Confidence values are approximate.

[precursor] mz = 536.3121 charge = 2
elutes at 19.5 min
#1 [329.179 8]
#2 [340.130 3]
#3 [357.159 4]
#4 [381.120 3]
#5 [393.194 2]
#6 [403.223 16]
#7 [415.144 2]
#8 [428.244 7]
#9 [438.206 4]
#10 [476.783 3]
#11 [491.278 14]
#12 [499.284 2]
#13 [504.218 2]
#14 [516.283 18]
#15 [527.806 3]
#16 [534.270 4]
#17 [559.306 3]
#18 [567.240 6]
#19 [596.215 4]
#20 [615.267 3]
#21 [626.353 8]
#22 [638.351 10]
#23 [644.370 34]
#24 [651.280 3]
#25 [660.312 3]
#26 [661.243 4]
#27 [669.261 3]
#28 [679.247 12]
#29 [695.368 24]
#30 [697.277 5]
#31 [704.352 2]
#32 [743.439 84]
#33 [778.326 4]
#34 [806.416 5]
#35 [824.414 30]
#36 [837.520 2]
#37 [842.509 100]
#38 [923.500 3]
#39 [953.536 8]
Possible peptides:
1) TQVVQILDR (95%)
Molecular formula: C46H82N14O15 | Calculated monoisotopic mass: 1070.6084 Da | Matched intensity: 60% | Cleavages seen: 4 of 8 | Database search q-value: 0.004 | Observed mass: 1070.610 Da
Assignments: 403.22 is y3 +LDR, 644.37 is y5 +QI, 743.44 is y6 +V, 842.51 is y7 +V, 329.18 is b3 +TQV, 428.24 is b4 +V, 499.28 is y4-NH3, 626.35 is y5-H2O, 953.54 is y8-NH3, 476.78 is y8-H2O²⁺, 527.81 is parent-NH3²⁺

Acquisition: Organism of origin: Pythium sp. PV So7. Conditions of this sample: strain: Pi-S; material: cell-free culture filtrate; medium: Sabouraud dextrose broth; time: 7 days; treatment: 25 °C (ambient temperature). The protease used was trypsin. The spectra were recorded on Bruker Daltonics micrOTOF series.